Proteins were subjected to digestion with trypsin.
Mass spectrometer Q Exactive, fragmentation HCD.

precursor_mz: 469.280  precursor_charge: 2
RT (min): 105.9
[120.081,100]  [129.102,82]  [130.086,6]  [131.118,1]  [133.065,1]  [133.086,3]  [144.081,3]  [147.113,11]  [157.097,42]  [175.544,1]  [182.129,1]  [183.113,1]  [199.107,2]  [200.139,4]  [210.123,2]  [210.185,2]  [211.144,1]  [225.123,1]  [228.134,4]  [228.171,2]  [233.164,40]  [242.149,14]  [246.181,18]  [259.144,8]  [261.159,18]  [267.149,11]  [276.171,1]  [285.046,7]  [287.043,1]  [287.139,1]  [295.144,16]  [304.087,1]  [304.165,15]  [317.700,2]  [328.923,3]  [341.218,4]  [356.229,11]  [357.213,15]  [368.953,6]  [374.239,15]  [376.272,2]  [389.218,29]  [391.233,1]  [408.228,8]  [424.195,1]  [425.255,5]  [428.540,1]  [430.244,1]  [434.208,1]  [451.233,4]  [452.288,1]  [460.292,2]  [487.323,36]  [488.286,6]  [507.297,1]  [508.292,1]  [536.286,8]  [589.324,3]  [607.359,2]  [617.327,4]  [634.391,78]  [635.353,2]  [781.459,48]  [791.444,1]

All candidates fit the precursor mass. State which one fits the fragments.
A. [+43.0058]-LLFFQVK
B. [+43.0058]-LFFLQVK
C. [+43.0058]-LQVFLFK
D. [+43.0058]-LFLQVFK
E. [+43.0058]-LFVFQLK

B - [+43.0058]-LFFLQVK. Matched b and y ions by option: 8 for A, 12 for B, 5 for C, 9 for D and 8 for E.

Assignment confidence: high
Interpreted peaks:
147.113 → y1
246.181 → y2
374.239 → y3
487.323 → y4
634.391 → y5
317.700 → y5++
781.459 → y6
391.233 → y6++
157.097 → b1
304.165 → b2
451.233 → b3
791.444 → b6
130.086 → y1-NH3
228.171 → y2-H2O
356.229 → y3-H2O
357.213 → y3-NH3
129.102 → a1
276.171 → a2
200.139 → QV-CO internal
228.134 → QV internal
233.164 → FL-CO internal
242.149 → LQ internal
261.159 → FL internal
267.149 → FF-CO internal
295.144 → FF internal
341.218 → LQV internal
389.218 → FLQ internal
408.228 → FFL internal
488.286 → FLQV internal
536.286 → FFLQ internal
120.081 → imm. F